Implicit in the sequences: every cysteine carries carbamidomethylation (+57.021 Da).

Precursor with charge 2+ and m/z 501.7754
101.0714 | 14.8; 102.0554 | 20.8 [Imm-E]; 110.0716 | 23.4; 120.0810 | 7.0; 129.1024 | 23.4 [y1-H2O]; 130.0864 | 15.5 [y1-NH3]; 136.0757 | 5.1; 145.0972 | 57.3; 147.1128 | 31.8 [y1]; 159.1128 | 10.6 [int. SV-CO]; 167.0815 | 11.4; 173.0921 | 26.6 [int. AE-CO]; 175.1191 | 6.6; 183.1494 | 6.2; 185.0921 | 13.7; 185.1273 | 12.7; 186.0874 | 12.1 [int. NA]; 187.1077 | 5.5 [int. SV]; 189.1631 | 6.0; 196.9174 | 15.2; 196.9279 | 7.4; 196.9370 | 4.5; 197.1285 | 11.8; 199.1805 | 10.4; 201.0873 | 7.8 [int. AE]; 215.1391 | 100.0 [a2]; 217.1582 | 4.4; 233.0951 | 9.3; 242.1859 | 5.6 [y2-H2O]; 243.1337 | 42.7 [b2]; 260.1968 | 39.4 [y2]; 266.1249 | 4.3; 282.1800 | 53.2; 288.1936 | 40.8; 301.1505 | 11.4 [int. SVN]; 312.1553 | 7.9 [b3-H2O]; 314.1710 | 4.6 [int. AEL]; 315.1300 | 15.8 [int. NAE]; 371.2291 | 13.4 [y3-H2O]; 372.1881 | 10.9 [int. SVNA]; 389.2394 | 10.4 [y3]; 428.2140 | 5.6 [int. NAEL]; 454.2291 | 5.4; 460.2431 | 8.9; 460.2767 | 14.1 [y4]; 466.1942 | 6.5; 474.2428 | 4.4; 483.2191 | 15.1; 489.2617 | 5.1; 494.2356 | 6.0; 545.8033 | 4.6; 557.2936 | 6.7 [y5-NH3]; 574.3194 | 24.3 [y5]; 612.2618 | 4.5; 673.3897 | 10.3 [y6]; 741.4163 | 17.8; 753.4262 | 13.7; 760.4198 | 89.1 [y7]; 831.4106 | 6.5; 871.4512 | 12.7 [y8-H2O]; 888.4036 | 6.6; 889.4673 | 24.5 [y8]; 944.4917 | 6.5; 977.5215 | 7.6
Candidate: LESVNAELK, 0.99
Monoisotopic mass: 1001.5393 Da; Bond coverage: 8 of 8; From protein: Cyclic AMP-dependent transcription factor ATF-3 (ATF3, P18847); Location: 121-129; Observed mass: 1001.536 Da; Stretches of unproven order: none

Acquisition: Source organism: Homo sapiens. Recorded for this sample: strain: HEK293; material: cells; extract: total proteome; method: SILAC labelling; fraction: 10. The enzyme used for digestion was trypsin. Fragment ions were generated by HCD.